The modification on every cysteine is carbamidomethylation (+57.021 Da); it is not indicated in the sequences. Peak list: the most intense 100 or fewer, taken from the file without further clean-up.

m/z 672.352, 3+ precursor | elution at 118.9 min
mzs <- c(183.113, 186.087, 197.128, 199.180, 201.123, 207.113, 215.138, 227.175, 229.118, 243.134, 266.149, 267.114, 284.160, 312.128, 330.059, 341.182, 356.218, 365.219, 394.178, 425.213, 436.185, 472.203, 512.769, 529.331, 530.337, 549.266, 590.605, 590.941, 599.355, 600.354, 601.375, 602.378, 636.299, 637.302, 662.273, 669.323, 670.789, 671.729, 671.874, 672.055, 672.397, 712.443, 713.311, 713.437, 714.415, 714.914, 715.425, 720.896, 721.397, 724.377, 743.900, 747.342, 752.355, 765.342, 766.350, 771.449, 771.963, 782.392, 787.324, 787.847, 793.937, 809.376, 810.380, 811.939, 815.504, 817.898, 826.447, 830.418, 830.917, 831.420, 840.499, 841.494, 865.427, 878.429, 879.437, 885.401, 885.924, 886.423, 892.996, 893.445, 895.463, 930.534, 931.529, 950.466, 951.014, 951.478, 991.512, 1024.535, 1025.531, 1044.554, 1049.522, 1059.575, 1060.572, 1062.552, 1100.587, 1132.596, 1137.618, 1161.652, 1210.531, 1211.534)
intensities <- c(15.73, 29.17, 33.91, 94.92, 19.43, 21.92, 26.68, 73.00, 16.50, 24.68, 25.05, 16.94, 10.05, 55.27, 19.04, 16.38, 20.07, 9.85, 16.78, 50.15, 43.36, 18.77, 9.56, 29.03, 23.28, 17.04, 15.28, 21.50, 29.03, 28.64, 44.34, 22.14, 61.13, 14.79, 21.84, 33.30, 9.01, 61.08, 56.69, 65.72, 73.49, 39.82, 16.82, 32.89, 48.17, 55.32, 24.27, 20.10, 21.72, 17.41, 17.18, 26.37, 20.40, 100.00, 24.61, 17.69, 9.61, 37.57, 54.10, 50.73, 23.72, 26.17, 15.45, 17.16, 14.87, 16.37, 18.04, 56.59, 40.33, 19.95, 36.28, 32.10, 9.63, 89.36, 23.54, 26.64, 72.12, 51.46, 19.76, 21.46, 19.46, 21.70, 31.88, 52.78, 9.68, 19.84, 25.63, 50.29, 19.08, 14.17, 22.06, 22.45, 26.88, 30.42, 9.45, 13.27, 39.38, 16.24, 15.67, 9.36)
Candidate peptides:
* ILEPDKQEALIESLCEK (99%)
Elemental formula: C87H147N21O31S
Theoretical neutral mass: 2014.0293 Da
Protein match: Eukaryotic translation initiation factor 3 subunit M (EIF3M, Q7L2H7)
Observed mass: 2014.034 Da
Residues the ladder does not order: P4-D5, K6-E8, C15-K17
Fragment matches:
199.180: a2
227.175: b2
341.182: PDK internal
356.218: b3
436.185: y3
512.769: b9(2+)
549.266: y4
636.299: y5
637.302: y5 13C
669.323: PDKQEA internal
724.377: y12(2+)
747.342: y6-18
765.342: y6
766.350: y6 13C
830.418: y14(2+)
830.917: y14(2+) 13C
831.420: y14(2+) 13C2
878.429: y7
879.437: y7 13C
885.924: y15-18(2+)
886.423: y15-18(2+) 13C
991.512: y8
1024.535: b9
1025.531: b9 13C
1044.554: y9-18
1062.552: y9
1137.618: b10

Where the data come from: Source species: Homo sapiens. Recorded for this sample: material: cell lysate tryptic digest; method: 1D RP UHPLC-MS/MS, 240 min gradient. Fragmentation: HCD.